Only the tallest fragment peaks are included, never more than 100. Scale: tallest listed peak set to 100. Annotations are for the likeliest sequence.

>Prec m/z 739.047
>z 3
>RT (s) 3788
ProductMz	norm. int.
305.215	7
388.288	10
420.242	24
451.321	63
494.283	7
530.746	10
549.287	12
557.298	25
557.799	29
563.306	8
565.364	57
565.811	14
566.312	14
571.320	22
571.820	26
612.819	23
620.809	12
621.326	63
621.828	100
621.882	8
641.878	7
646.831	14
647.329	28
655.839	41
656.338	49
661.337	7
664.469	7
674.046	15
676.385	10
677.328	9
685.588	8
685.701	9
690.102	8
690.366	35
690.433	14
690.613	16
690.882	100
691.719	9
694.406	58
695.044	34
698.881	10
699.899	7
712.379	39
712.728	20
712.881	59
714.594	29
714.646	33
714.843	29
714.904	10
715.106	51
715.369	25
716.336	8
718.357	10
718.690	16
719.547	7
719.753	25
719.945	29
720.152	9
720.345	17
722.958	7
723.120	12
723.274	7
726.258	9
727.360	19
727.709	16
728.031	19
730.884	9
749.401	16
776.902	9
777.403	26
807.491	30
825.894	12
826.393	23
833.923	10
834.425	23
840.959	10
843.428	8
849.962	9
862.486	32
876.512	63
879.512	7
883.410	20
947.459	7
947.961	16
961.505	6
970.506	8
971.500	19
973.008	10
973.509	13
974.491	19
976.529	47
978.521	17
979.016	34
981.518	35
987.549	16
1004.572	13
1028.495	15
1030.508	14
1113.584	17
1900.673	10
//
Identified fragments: y1 +K(+304.21) (451.321), y2 +N (565.364), y3 +E (694.406), y4 +I (807.491), y5 +S(+79.97) (974.491), y8(2+) +NHQ (677.328), y11(2+) +SLI (833.923), b1 +(+304.21)-D (420.242), b2 +E (549.287), b4 +SL (749.401), b5 +I (862.486), b6 +N (976.529), b7 +H (1113.584), b7(2+) (557.298), b8(2+) +Q (621.326), b11(2+) +S(+79.97)IE (825.894), y5-H3PO4 (876.512), y6-H3PO4 (1004.572), y7-H3PO4(2+) (571.320), b8-NH3(2+) (612.819), b9-H3PO4(2+) (655.839), b10-H3PO4(2+) (712.379), b11-H3PO4(2+) (776.902), tag ion (305.215), b7(2+) M+1 (557.799), y7-H3PO4(2+) M+1 (571.820), b9-H3PO4(2+) M+1 (656.338), b10-H3PO4(2+) M+1 (712.881), b11(2+) M+1 (826.393)
Possible peptides:
- (+304.21)-DESLINHQS(+79.97)IENK(+304.21) - 0.99
Modified residues: a TMTpro tag on the N-terminus, phosphorylation on S9 and a TMTpro tag on K13 | Formula: C79[13C]14H154N21[15N]4O34P | Share of listed intensity explained: 42% | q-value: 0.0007 | Protein: Uncharacterized protein (PF3D7_0217600, O96256) | Residues: 1530-1542 | Taxon: Plasmodium falciparum | Neutral mass: 2214.119 Da | Residues the ladder does not order: S3-L4

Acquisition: Organism: Plasmodium falciparum 3D7. Recorded for this sample: strain: 3D7; material: schizonts; treatment: compound 2 for 2 h then washout for 15 min; extract: phosphopeptides (SMOAC TiO2 and Fe-NTA), high pH reversed-phase fraction; tmt mix: PKG-GFP control, pkg T695A and pkg T695E lines (rapamycin treated), 3 biological x 2 technical replicates; fraction: 4. Peptides were produced with trypsin as the protease. Fragmentation by CID; spectra measured on Orbitrap Eclipse.